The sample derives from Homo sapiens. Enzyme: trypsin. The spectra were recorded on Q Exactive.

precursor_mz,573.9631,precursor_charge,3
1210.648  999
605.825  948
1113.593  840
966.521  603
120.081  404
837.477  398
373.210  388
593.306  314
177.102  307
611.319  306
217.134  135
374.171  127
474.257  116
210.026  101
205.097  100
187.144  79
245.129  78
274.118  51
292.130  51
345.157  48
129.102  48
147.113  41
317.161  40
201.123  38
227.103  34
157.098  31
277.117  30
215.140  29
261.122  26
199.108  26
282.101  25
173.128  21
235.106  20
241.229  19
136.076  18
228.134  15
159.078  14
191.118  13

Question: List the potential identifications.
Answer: GFSAFPFELLHTPEK (99%)

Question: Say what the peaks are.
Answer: imm. F 120.08, y1-H2O 129.10, y1 147.11, SA internal 159.08, a2 177.10, TP internal 199.11, b2 205.10, FP-CO internal 217.13, PE internal 227.10, FS internal 235.11, FP internal 245.13, b3-H2O 274.12, FE internal 277.12, b3 292.13, b4-H2O 345.16, y3 373.21, PFE internal 374.17, y4 474.26, y5-H2O 593.31, y10++ 605.83, y5 611.32, y7 837.48, y8 966.52, y9 1113.59, y10 1210.65

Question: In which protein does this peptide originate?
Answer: Epoxide hydrolase 1 (EPHX1, P07099), residues 397 to 411.

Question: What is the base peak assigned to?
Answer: At m/z 1210.648 the ion is y10, which denotes the last 10 residues (PFELLHTPEK), charge 1+.